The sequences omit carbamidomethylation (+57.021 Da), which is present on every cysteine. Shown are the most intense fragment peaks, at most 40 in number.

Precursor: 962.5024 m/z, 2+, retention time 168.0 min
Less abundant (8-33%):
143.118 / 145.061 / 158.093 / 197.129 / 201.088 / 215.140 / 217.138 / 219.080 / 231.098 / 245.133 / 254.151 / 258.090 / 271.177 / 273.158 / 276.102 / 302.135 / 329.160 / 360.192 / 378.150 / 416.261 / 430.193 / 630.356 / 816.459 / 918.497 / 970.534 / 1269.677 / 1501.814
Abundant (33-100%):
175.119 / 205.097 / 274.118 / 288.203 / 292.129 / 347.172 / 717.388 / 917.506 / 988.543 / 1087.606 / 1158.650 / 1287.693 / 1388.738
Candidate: FGSMLTEAVATVSGGVELR - firm, 99%
Modifications: none
Precursor error: +6.8 ppm
Matched intensity: 88%
Assignments:
145.061	internal-GS
158.093	y1-NH3+
175.119	y1+
197.129	internal-LT-H2O
201.088	internal-EA
205.097	b2+
215.140	internal-LT
217.138	internal-ML-CO
219.080	internal-SM
231.098	internal-TE
245.133	internal-ML
258.090	internal-GSM-H2O
271.177	y2-NH3+
274.118	b3-H2O+
276.102	internal-GSM
288.203	y2+
292.129	b3+
302.135	internal-TEA
630.356	y6+
717.388	y7+
816.459	y8+
917.506	y9+
970.534	y10-H2O+
988.543	y10+
1087.606	y11+
1158.650	y12+
1269.677	y13-H2O+
1287.693	y13+
1388.738	y14+
1501.814	y15+

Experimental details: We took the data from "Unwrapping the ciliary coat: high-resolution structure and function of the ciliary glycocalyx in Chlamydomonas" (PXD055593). Sample species: Chlamydomonas reinhardtii. Enzyme: trypsin. Acquisition: HCD on Q Exactive HF.